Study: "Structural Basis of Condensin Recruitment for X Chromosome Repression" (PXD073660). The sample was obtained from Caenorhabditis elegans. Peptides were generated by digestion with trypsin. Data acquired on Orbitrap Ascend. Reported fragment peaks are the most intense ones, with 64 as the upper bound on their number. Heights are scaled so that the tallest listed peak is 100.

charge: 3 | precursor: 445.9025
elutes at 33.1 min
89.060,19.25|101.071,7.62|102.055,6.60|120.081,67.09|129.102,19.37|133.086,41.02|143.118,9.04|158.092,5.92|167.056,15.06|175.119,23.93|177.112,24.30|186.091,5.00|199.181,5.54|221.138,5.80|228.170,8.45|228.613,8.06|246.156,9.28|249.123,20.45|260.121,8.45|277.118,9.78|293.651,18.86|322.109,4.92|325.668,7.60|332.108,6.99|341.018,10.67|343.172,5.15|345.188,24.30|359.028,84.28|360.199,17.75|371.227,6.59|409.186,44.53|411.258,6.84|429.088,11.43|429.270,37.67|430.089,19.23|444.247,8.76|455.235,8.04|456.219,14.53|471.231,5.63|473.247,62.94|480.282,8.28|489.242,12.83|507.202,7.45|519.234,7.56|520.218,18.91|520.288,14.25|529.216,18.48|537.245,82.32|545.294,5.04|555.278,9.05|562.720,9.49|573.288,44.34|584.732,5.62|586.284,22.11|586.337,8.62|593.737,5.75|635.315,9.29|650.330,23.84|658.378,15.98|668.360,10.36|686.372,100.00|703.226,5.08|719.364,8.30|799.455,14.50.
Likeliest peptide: KLSDELLQSM[Oxidation]R
Estimated probability: 0.99
Other candidates: none close
PTMs: oxidation on M10 | Elemental formula: C55H98N16O20S | Precursor error: -0.5 ppm | Intensity explained: 45% | Cleavages seen: 6 of 10 | From protein: Chromosome condensation protein dpy-27 (dpy-27, P48996) | Stretches of unproven order: K1-D4, S9-M10
Annotated peaks:
175.119 y1 +R
409.186 y3 +SM[Oxidation]
537.245 y4 +Q
650.330 y5 +L
325.668 y5²⁺
444.247 b4
573.288 b5 +E
686.372 b6 +L
799.455 b7 +L
158.092 y1-NH3
345.188 y3-CH4SO
473.247 y4-CH4SO
519.234 y4-H2O
520.218 y4-NH3
260.121 y4-H2O²⁺
555.278 b5-H2O
668.360 b6-H2O
545.294 a5
658.378 a6
332.108 int. SDE
101.071 imm(Q)
102.055 imm(E)